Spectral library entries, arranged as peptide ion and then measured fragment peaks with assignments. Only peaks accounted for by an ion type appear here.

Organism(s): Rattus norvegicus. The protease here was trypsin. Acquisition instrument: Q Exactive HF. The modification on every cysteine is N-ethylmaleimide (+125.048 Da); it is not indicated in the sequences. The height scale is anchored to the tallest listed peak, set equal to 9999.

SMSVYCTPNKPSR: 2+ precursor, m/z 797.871
136.075,"1672" = immonium Y
159.112,"1894" = int. SV-CO
175.119,"1043" = y1
187.107,"867" = int. SV
191.084,"4340" = a2
219.079,"5424" = b2
288.100,"7011" = b3-H2O
306.111,"5253" = b3
340.197,"1101" = int. PNK
359.207,"3210" = y3
377.185,"843" = a4
387.168,"3547" = b4-H2O
405.178,"569" = b4
487.299,"634" = y4
514.250,"713" = y8++
595.783,"2756" = y9++
681.365,"543" = y6-NH3
688.835,"2057" = y11++
698.393,"6952" = y6
1027.495,"8427" = y8
1173.532,"645" = y9-NH3
1190.560,"9999" = y9
1376.659,"3120" = y11
Match probability: 0.99

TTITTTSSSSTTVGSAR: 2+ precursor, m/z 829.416
175.105,"2095" = a2
185.092,"4829" = b2-H2O
187.143,"1352" = int. TI-CO
203.102,"5468" = b2
215.138,"2472" = int. TI
258.145,"1016" = int. TVG
298.175,"5742" = b3-H2O
316.186,"1534" = b3
390.207,"3828" = y4
399.222,"2488" = b4-H2O
417.233,"1926" = b4
489.275,"1225" = y5
500.270,"1339" = b5-H2O
590.328,"1593" = y6
691.373,"2395" = y7
778.407,"3322" = y8
865.434,"4938" = y9
952.467,"6493" = y10
1039.497,"9999" = y11
1140.544,"9228" = y12
1241.592,"6972" = y13
1342.642,"7997" = y14
1455.720,"1238" = y15
Match probability: 0.99

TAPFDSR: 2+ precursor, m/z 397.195
70.066,"9999" = immonium P
74.061,"1242" = a1
112.087,"339" = immonium R-NH3
120.080,"658" = immonium F
145.097,"8222" = a2
173.092,"3332" = b2
175.118,"1047" = y1
245.125,"773" = y2-NH3
262.150,"8603" = y2
311.152,"8007" = y5++
360.155,"1165" = int. PFD
377.177,"3154" = y3
524.245,"4355" = y4
621.298,"2785" = y5
Match probability: 0.99

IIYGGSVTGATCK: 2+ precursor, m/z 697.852
129.102,"2898" = y1-H2O
130.086,"475" = y1-NH3
136.075,"3737" = immonium Y
147.112,"675" = y1
199.180,"9999" = a2
221.091,"699" = int. YG
227.175,"3647" = b2
278.113,"354" = int. YGG
375.169,"760" = y2
476.216,"843" = y3
547.252,"496" = y4
604.275,"1669" = y5
705.322,"2055" = y6
804.384,"748" = y7
891.417,"418" = y8
948.438,"1061" = y9
1005.461,"3347" = y10
1150.515,"474" = y11-H2O
1168.527,"5131" = y11
Match probability: 0.99

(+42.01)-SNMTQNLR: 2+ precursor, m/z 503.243
84.045,"1382" = immonium Q-NH3
86.097,"9999" = immonium L/I
87.056,"2317" = immonium N
101.071,"1156" = immonium Q
102.055,"1477" = a1
104.053,"1978" = immonium M
112.087,"688" = immonium R-NH3
130.050,"1364" = b1
175.119,"3899" = y1
226.082,"5575" = b2-H2O
244.092,"2371" = b2
288.202,"1821" = y2
402.245,"1539" = y3
513.275,"752" = y4-NH3
530.304,"3398" = y4
631.350,"6555" = y5
762.391,"1374" = y6
Match probability: 0.99